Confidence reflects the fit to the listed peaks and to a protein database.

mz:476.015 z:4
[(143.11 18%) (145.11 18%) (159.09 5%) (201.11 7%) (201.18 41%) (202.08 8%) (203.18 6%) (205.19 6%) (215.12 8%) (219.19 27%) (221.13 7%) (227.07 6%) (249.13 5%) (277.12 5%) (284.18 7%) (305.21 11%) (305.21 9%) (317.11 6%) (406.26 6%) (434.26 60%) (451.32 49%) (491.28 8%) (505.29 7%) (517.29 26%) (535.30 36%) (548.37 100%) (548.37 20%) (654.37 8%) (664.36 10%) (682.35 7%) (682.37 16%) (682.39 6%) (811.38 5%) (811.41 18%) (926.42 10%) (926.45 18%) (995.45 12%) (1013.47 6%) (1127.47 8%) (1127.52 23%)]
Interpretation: (+304.21)-ETFEDSNLIPK(+304.21)
Match probability: 0.99
PTMs: an iTRAQ 8-plex tag on the N-terminus and an iTRAQ 8-plex tag on K11 | Calculated monoisotopic mass: 1900.0403 Da | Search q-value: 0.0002 | From protein: Asparagine synthetase [glutamine-hydrolyzing] (ASNS, A0ABI7WFS0) | Position in protein: 450-460 | Precursor neutral mass: 1900.031 Da | Residues the ladder does not order: none
Ion assignments:
202.08 int SN
221.13 int TF-CO
249.13 int TF
277.12 int FE
305.21 tag ion
406.26 a1
434.26 b1
451.32 y1
517.29 b2-H2O
535.30 b2
548.37 y2
654.37 a3
664.36 b3-H2O
682.37 b3
811.41 b4
926.45 b5
995.45 b6-H2O
1013.47 b6
1127.52 b7

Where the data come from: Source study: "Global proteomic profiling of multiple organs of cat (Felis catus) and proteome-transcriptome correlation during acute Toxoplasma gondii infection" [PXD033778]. The sample was sourced from Felis catus. Recorded for this sample: time: 7 days post-infection. For digestion, trypsin was used. The instrument used was TripleTOF 5600.